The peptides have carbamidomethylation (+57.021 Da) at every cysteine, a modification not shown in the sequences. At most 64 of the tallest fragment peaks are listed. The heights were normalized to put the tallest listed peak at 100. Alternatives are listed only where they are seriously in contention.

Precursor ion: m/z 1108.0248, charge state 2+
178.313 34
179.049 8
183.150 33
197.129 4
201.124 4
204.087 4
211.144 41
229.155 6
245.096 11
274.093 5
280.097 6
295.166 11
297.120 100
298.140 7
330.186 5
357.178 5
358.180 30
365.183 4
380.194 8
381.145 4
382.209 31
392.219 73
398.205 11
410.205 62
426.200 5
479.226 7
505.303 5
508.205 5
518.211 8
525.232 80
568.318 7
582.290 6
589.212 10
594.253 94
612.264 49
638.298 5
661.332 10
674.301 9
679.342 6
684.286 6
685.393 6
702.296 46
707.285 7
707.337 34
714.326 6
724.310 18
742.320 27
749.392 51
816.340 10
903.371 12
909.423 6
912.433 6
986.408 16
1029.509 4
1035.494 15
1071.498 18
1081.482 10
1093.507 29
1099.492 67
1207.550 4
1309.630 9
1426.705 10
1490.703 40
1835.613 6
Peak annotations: 295.166 y2; 392.219 y3; 505.303 y4; 749.392 y6; 909.423 y7; 1093.507 y9; 1207.550 y10; 1490.703 y13; 297.120 b3; 410.205 b4; 525.232 b5; 612.264 b6; 685.393 y6-CH4SO; 1029.509 y9-CH4SO; 1426.705 y13-CH4SO; 280.097 b3-NH3; 508.205 b5-NH3; 594.253 b6-H2O; 707.337 b7-H2O; 382.209 a4; 183.150 internal IP-CO; 197.129 internal PV; 201.124 internal SI; 211.144 internal IP; 245.096 internal PM(ox); 357.178 internal QLD; 358.180 internal PM(ox)I; 398.205 internal PVSN; 518.211 internal CPM(ox)I; 568.318 internal PM(ox)IPL; 582.290 internal PVSNPS; 589.212 internal PSCPM(ox); 702.296 internal PSCPM(ox)I
Peptide call: (pyro)-QGQLDSIPVSNPSCPM(ox)IPLY (99%)
Formula: C97H151N23O32S2 | Mass error: +0.6 ppm | Matched intensity: 72% | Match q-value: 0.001 | Organism: Homo sapiens | Neutral mass: 2214.035 Da | Residues whose order the peaks leave open: Q1-Q3, P8-S10, P12-S13, P15-M16, L19-Y20

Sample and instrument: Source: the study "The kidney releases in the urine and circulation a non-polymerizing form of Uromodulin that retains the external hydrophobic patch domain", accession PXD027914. The sample comes from Homo sapiens. Experimental condition: method: Orbitrap Fusion Lumos, chymotrypsin digest, EThcD. Digestion of the proteins employed chymotrypsin. The fragmentation method was HCD.